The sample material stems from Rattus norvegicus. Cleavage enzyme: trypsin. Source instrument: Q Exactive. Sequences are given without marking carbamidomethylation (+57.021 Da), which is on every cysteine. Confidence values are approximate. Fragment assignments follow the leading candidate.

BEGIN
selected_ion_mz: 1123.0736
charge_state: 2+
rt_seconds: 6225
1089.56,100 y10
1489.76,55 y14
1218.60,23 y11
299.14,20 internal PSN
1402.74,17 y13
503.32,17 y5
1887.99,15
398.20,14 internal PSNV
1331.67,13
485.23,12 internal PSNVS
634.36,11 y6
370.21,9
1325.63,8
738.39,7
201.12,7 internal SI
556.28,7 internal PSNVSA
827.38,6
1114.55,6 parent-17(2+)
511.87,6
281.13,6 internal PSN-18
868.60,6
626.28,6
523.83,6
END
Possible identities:
1. ASISPSNVSALEPQTEMGSIVK | 90%
Calculated mass: 2244.1308 Da | Protein's organism: Rattus norvegicus | Order taken from the database: A1-V8, A10-L11, P13-E16, G18-K22